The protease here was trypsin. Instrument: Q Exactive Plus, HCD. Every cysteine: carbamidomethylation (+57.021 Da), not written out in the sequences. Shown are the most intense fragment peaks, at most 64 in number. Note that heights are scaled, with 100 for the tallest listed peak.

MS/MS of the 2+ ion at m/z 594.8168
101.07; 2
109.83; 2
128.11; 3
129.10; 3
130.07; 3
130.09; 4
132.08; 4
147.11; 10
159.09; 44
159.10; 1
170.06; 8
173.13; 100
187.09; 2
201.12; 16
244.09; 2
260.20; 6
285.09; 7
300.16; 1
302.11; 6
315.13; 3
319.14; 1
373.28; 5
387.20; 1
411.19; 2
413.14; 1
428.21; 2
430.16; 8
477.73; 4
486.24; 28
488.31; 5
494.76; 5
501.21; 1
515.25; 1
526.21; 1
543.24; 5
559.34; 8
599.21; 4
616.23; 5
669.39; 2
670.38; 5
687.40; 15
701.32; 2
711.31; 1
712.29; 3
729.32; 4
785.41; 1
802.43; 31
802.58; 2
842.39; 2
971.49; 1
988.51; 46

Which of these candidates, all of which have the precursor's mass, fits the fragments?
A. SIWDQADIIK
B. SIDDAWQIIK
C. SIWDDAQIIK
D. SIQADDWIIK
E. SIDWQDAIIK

A, namely SIWDQADIIK. Match counts for b and y ions: 12 for A, 6 for B, 9 for C, 7 for D and 8 for E.

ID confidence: firm, 99%
Explained peaks: 101.07 [imm. Q], 129.10 [y1-H2O+], 130.09 [y1-NH3+], 147.11 [y1+], 159.09 [imm. W], 173.13 [a2+], 201.12 [b2+], 244.09 [internal DQ], 260.20 [y2+], 300.16 [internal ADI], 302.11 [internal WD], 315.13 [internal DQA], 373.28 [y3+], 387.20 [b3+], 428.21 [internal QADI], 430.16 [internal DQAD], 486.24 [y8-NH3++], 488.31 [y4+], 494.76 [y8++], 501.21 [internal WDQA], 559.34 [y5+], 669.39 [y6-H2O+], 670.38 [y6-NH3+], 687.40 [y6+], 701.32 [b6+], 785.41 [y7-NH3+], 802.43 [y7+], 971.49 [y8-NH3+], 988.51 [y8+]